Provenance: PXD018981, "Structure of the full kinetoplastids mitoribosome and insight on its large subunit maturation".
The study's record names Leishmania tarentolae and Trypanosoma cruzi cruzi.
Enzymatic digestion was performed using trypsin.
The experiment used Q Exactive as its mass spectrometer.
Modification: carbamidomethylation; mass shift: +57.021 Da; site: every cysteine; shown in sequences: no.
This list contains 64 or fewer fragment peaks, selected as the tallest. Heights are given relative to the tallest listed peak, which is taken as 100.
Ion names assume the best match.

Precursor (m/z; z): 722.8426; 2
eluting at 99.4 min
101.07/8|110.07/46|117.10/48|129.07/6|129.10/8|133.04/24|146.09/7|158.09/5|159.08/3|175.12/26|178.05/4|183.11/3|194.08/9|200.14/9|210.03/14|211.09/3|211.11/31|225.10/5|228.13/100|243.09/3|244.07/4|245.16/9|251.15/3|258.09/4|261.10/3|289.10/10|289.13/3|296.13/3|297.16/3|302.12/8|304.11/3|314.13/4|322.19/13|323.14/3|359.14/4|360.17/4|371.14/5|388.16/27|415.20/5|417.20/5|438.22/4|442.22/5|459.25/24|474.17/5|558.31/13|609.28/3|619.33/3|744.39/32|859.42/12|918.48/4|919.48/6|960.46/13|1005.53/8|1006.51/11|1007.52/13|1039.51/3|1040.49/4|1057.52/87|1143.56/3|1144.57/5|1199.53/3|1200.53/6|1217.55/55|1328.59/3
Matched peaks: 175.12 -> y(1) +R, 322.19 -> y(2) +F, 459.25 -> y(3) +H, 558.31 -> y(4) +V, 744.39 -> y(5) +W, 859.42 -> y(6) +D, 960.46 -> y(7) +T, 1057.52 -> y(8) +P, 1217.55 -> y(9) +C, 609.28 -> y(9)(2+), 228.13 -> b(2) +VQ, 388.16 -> b(3) +C, 158.09 -> y(1)-NH3, 442.22 -> y(3)-NH3, 1039.51 -> y(8)-H2O, 1040.49 -> y(8)-NH3, 1199.53 -> y(9)-H2O, 1200.53 -> y(9)-NH3, 1328.59 -> y(10)-NH3, 211.11 -> b(2)-NH3, 371.14 -> b(3)-NH3, 200.14 -> a(2), 360.17 -> a(3), 258.09 -> int(CP), 261.10 -> int(QC-CO), 289.10 -> int(QC), 296.13 -> int(PTD-H2O), 314.13 -> int(PTD), 359.14 -> int(CPT), 474.17 -> int(CPTD), 101.07 -> imm Q, 110.07 -> imm H, 133.04 -> imm C(cam)
Peptide: VQCPTDWVHFR
Certainty: 0.99
Monoisotopic mass: 1443.6718 Da | Error: -0.8 ppm | Share of listed intensity explained: 73% | Bond coverage: 9 of 10 | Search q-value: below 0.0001 | Protein's organism: Leishmania tarentolae | Observed mass: 1443.671 Da